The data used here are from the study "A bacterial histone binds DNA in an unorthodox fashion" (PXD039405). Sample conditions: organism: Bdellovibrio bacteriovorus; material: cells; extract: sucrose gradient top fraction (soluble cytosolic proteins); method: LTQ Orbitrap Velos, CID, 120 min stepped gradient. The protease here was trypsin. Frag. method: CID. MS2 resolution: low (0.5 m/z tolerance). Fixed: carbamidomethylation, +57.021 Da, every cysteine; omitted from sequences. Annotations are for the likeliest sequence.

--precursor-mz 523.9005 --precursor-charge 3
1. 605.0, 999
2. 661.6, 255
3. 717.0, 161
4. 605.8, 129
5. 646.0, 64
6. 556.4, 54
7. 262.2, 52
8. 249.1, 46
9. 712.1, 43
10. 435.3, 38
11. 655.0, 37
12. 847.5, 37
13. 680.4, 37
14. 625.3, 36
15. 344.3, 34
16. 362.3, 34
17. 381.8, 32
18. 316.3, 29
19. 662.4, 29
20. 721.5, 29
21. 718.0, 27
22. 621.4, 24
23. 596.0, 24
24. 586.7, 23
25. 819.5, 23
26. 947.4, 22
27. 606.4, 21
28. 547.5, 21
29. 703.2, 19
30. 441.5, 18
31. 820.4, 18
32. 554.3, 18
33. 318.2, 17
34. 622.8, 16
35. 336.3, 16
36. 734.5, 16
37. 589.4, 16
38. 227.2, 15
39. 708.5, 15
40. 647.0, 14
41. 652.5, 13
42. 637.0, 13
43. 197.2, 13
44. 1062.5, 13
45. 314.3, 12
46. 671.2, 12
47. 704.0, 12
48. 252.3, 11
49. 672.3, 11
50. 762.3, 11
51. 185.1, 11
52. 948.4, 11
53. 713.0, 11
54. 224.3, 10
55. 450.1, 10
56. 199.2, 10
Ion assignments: 249.1 -> b2+, 262.2 -> y2+, 344.3 -> b3-H2O+, 362.3 -> b3+, 381.8 -> y6++, 556.4 -> y9++, 596.0 -> y10-H2O++, 605.0 -> y10++, 625.3 -> y5+, 646.0 -> b11-H2O++, 655.0 -> b11++, 661.6 -> y11++, 712.1 -> y12++
Candidate peptides:
  M[+15.9949]TLPEGYHAYEDK - almost certain, 99%
PTMs: oxidation on M1 | Calculated mass: 1568.6817 Da | Error: -1.3 ppm | Backbone bonds with an ion: 7 of 12 | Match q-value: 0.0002 | Neutral mass: 1568.680 Da | Order taken from the database: E5-Y7, A9-E11, D12-K13